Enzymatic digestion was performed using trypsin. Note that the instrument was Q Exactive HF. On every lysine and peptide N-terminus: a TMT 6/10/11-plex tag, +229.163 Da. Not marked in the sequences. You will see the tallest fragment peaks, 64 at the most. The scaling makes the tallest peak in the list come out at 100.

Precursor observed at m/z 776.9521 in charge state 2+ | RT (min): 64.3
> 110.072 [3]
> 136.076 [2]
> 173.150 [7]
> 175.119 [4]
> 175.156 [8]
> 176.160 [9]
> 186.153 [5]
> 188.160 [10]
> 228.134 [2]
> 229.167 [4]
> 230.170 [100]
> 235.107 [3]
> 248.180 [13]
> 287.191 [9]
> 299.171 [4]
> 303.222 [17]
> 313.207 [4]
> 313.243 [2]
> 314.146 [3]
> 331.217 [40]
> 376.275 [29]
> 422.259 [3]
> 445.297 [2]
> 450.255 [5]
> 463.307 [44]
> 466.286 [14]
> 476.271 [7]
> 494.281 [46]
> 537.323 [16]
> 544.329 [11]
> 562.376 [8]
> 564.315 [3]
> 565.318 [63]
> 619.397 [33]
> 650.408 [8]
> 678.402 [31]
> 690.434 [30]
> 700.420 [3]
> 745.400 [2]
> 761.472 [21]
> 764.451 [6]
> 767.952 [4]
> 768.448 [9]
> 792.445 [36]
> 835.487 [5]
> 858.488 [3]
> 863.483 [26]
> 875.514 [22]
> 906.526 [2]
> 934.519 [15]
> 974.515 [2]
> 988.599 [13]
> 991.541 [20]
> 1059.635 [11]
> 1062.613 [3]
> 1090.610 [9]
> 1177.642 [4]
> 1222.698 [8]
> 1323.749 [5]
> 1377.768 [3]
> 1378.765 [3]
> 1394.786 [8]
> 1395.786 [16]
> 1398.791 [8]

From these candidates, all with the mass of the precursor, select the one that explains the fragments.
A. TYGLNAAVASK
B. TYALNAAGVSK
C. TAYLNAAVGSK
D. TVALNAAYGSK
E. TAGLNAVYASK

TYALNAAGVSK (B). b and y ions matched in the spectrum: 8 for A, 20 for B, 16 for C, 6 for D and 6 for E.

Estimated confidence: 99%
Explained peaks: 136.076 -> imm. Y, 228.134 -> internal LN, 230.170 -> intact tag, 235.107 -> internal YA, 299.171 -> internal ALN, 303.222 -> a1, 314.146 -> internal NAAG, 331.217 -> b1, 376.275 -> y1, 445.297 -> y2-H2O, 463.307 -> y2, 466.286 -> a2, 476.271 -> b2-H2O, 494.281 -> b2, 537.323 -> a3, 562.376 -> y3, 565.318 -> b3, 619.397 -> y4, 650.408 -> a4, 678.402 -> b4, 690.434 -> y5, 761.472 -> y6, 764.451 -> a5, 767.952 -> precursor-H2O++, 768.448 -> precursor-NH3++, 792.445 -> b5, 835.487 -> a6, 858.488 -> y7-NH3, 863.483 -> b6, 875.514 -> y7, 906.526 -> a7, 934.519 -> b7, 974.515 -> b8-NH3, 988.599 -> y8, 991.541 -> b8, 1059.635 -> y9, 1062.613 -> a9, 1090.610 -> b9, 1177.642 -> b10, 1222.698 -> y10